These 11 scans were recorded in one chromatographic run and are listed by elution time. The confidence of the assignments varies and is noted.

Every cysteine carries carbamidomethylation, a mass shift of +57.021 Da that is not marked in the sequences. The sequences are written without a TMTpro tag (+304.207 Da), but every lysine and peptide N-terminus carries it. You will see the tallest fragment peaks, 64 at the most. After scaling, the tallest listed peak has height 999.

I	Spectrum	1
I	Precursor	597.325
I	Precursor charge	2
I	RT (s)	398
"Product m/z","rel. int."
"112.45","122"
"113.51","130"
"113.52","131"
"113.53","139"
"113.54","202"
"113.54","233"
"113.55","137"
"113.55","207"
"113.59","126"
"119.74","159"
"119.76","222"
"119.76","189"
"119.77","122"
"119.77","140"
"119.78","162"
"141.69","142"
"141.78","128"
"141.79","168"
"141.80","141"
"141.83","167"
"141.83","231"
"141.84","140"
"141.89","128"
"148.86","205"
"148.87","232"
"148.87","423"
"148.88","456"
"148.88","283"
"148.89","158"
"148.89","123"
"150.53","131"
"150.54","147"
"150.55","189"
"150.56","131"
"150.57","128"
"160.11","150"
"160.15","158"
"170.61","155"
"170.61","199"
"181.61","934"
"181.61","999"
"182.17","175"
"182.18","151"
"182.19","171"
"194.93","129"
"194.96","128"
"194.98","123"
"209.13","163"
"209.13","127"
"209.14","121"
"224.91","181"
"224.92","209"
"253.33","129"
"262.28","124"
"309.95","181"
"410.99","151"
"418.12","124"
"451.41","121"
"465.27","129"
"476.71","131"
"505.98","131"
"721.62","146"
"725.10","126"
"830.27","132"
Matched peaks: no ion series assigned
Potential peptides: unknown

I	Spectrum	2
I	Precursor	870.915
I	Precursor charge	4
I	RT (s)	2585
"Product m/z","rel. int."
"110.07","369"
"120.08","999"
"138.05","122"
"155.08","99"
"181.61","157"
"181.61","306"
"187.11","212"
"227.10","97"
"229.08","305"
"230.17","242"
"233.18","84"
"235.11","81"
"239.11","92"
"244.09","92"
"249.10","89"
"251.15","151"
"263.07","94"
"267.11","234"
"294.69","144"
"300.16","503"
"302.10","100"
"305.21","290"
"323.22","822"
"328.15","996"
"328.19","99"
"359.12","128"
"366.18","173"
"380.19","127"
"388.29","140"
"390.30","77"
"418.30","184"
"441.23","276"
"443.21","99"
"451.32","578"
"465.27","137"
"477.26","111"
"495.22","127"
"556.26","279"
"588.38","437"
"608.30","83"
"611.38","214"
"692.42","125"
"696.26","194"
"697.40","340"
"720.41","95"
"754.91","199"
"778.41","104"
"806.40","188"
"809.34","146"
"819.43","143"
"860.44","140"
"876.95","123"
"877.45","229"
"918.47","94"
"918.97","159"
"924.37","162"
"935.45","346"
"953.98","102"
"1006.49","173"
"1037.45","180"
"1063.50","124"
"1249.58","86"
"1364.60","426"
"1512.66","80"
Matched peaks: no ion series assigned
Potential peptides: no peptide assigned

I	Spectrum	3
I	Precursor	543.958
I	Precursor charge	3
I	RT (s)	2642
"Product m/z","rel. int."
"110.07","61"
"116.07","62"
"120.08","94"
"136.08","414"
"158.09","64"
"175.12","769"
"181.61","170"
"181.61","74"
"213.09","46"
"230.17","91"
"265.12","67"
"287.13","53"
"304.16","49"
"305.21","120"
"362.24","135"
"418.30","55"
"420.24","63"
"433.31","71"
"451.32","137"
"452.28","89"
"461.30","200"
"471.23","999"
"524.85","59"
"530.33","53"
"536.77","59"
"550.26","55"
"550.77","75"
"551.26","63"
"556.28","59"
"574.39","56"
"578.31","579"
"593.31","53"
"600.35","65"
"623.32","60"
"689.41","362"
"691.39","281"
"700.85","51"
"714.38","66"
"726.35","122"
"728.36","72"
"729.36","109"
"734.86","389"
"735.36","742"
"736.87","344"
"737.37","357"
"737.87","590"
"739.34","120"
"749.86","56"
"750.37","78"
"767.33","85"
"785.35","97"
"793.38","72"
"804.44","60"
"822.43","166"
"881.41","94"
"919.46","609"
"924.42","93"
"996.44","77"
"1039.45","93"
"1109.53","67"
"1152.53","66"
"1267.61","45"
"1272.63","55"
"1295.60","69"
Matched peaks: no ion series assigned
Potential peptides: no confident match

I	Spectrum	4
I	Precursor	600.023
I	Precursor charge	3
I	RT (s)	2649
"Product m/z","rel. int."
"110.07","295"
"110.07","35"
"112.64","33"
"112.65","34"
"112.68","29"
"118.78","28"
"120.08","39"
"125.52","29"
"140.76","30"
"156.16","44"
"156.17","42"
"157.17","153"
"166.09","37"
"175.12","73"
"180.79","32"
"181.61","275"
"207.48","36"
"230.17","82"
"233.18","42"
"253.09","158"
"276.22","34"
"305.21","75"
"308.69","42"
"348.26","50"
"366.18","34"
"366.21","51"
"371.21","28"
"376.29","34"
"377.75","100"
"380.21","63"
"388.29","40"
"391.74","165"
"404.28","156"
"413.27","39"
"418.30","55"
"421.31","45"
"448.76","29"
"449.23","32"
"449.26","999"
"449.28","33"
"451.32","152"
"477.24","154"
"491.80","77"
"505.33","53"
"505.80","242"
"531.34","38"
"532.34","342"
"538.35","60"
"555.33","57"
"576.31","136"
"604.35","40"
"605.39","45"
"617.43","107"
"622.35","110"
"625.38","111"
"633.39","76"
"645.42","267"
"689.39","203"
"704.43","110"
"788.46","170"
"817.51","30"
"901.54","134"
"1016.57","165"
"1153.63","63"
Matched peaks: no ion series assigned
Potential peptides: unassigned

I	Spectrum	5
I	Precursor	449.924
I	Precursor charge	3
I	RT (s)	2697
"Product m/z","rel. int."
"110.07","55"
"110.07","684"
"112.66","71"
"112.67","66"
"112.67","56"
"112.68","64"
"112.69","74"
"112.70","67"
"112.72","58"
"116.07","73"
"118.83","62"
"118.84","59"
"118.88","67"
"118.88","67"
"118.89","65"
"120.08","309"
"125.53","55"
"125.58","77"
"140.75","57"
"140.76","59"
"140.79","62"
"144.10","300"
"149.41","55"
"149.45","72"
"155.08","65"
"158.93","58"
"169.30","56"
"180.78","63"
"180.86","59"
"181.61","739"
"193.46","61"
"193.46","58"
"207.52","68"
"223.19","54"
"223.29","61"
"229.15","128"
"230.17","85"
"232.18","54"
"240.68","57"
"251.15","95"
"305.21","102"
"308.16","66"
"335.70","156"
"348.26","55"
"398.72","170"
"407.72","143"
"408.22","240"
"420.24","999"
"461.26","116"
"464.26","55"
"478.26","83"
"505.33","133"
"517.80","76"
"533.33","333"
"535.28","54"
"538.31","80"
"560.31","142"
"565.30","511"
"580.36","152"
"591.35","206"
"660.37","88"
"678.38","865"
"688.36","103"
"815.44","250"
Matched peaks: no ion series assigned
Potential peptides: no peptide assigned

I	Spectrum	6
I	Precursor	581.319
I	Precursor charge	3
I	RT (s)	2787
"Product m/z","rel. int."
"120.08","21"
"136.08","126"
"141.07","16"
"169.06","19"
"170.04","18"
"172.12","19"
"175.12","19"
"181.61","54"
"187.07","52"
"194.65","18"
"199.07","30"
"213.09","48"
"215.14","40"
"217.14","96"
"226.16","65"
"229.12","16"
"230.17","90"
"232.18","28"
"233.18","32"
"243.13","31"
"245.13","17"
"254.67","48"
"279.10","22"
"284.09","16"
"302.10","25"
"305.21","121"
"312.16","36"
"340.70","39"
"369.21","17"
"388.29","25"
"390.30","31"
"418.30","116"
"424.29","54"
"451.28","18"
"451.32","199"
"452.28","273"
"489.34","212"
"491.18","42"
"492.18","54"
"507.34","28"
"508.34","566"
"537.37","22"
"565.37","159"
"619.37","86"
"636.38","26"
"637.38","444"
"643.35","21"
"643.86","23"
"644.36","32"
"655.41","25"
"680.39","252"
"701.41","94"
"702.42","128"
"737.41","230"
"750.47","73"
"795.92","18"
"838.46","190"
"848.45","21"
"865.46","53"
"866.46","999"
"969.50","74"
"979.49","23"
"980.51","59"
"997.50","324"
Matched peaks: no ion series assigned
Potential peptides: no confident match

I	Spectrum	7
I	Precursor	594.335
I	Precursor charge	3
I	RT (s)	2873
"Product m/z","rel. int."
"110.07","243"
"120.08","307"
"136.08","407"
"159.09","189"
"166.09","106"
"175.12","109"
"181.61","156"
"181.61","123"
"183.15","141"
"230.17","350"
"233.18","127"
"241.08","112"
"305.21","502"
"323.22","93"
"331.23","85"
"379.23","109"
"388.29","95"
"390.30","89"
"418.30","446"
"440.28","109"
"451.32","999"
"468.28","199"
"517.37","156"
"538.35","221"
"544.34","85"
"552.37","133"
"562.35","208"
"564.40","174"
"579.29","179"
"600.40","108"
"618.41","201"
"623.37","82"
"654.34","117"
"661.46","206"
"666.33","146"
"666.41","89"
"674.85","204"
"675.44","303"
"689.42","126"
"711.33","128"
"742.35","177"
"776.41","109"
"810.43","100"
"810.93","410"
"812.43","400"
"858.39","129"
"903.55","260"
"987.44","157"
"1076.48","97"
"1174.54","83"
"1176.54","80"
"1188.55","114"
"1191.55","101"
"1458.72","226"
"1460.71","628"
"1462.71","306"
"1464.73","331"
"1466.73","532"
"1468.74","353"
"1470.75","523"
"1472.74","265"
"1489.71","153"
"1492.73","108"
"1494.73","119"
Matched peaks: no ion series assigned
Potential peptides: unknown

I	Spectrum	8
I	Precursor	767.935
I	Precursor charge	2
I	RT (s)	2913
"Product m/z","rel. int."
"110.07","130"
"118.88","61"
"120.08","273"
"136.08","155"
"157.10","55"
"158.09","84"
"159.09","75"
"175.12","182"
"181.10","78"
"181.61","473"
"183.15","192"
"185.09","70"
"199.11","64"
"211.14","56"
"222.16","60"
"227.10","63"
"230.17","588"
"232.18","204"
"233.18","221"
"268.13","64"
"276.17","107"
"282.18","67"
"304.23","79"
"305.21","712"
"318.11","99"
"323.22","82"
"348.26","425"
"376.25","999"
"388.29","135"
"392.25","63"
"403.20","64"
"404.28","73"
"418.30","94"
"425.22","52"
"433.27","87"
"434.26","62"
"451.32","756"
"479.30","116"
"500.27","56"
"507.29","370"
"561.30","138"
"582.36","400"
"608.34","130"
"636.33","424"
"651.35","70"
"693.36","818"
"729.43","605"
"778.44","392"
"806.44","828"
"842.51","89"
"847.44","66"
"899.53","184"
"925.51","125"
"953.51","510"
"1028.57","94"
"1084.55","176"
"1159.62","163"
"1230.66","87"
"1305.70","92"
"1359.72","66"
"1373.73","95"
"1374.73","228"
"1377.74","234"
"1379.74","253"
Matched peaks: 120.08 is Imm-F | 305.21 is tag ion | 318.11 is MEG internal | 348.26 is a1 | 376.25 is b1 | 451.32 is y1 | 479.30 is a2 | 507.29 is b2 | 582.36 is y2 | 608.34 is a3 | 636.33 is b3 | 693.36 is b4 | 729.43 is y3 | 778.44 is a5 | 806.44 is b5 | 842.51 is y4 | 899.53 is y5 | 925.51 is a6 | 953.51 is b6 | 1028.57 is y6 | 1084.55 is b7 | 1159.62 is y7
Potential peptides:
1) AMEGIFMK [0.90]
Modified residues: only the fixed ones
Molecular formula: C57[13C]14H117N11[15N]4O17S2
Order not fixed by the main ion series: none

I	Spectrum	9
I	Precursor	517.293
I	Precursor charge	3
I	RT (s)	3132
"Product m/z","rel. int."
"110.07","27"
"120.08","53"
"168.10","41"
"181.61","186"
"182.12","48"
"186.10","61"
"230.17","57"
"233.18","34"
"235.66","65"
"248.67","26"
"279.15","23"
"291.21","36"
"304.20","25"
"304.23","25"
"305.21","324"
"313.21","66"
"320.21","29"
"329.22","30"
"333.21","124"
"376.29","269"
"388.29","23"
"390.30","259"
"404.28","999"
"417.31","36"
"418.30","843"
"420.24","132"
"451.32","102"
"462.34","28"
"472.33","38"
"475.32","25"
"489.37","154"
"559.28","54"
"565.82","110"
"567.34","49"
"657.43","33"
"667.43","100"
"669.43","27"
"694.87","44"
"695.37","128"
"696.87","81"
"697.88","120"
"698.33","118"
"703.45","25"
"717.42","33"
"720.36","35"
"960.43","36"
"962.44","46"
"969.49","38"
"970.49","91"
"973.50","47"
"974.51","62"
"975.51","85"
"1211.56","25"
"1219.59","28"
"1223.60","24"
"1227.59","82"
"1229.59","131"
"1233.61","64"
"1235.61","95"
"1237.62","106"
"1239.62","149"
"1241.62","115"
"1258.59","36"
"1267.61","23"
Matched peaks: no ion series assigned
Potential peptides: no reliable match

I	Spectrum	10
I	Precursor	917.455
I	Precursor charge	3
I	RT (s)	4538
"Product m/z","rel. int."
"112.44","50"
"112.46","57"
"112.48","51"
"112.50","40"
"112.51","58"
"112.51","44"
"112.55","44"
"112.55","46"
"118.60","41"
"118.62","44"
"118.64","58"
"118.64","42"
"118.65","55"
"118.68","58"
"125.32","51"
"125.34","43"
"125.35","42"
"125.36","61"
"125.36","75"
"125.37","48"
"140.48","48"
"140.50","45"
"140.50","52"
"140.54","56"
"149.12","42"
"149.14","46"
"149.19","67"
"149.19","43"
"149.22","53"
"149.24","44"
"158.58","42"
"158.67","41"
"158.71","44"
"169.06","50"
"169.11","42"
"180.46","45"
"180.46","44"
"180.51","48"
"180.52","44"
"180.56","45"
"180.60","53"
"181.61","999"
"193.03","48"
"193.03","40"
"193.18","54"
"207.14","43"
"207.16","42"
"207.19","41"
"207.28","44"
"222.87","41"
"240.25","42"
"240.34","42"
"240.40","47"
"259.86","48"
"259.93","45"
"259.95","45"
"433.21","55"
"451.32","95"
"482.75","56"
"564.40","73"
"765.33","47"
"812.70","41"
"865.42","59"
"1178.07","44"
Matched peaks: 433.21 is b4++ | 451.32 is y1 | 482.75 is b5++ | 564.40 is y2 | 865.42 is b4
Potential peptides:
1) HMYEVCQEMGLM[+15.9949]EDLLK [0.25]
2) HMYEVCQEM[+15.9949]GLMEDLLK [0.20]

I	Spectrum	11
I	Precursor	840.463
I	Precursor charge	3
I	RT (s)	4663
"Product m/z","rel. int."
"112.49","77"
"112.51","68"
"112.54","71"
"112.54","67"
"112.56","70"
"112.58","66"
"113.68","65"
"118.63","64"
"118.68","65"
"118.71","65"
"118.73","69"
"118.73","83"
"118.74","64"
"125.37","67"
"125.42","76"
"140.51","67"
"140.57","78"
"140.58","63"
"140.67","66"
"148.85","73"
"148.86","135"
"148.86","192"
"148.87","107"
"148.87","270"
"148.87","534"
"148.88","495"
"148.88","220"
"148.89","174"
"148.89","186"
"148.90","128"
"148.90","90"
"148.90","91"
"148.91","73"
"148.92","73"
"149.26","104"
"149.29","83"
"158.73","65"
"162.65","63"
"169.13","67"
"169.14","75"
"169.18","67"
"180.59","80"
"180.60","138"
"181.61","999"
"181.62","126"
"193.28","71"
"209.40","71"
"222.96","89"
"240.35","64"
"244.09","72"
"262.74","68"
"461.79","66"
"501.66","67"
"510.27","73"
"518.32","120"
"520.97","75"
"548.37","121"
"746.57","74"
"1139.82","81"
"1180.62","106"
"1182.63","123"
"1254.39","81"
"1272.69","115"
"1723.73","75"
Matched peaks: no ion series assigned
Potential peptides: no reliable match

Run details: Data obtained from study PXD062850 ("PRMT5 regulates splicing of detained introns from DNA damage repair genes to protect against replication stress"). The sample was taken from Homo sapiens. Conditions of this sample: material: Merkel cell carcinoma cells. Peptides were produced with trypsin as the protease. The mass spectrometer used was Orbitrap Eclipse, with HCD as the fragmentation method.